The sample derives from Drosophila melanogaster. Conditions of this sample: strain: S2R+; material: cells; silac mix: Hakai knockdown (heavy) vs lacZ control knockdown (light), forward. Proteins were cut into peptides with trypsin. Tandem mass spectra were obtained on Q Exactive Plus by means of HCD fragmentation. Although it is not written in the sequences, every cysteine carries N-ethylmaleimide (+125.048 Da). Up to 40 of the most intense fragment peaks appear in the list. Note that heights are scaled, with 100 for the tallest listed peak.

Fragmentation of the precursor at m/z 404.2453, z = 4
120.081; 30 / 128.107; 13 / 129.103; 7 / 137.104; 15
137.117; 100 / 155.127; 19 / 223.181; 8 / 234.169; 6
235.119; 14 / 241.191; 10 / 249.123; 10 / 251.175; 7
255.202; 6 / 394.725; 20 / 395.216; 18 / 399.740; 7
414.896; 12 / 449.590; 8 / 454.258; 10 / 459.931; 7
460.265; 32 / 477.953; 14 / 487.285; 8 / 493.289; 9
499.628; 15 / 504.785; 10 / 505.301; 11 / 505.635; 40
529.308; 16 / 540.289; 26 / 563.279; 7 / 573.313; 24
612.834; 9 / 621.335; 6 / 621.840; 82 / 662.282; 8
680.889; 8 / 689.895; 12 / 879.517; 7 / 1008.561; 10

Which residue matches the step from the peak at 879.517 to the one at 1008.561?
Gap 129.044: glutamate (E), residue mass 129.043.

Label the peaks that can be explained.
mz,ion
120.08,immonium F
137.12,y1-H2O
155.13,y1
234.17,internal K(+8.01)P
235.12,internal PH
399.74,precursor-H2O⁴⁺
414.90,y10³⁺
449.59,b11³⁺
460.27,y11³⁺
487.29,b12³⁺
504.79,y8²⁺
505.64,y12³⁺
573.31,y9²⁺
612.83,y10-H2O²⁺
621.84,y10²⁺
680.89,y11-H2O²⁺
689.90,y11²⁺
879.52,y7
1008.56,y8

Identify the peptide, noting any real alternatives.
VK(+8.01)K(+8.01)PHEFNR(+10.01)PSLK(+8.01) [99%]

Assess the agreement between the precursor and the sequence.
Referenced to the computed m/z of 404.2449, the error is +1.1 ppm.

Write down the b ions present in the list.
b11 and b12.

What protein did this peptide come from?
dolichyl-diphosphooligosaccharide--protein glycotransferase (Stt3B, Q7KN63), residues 747 to 759.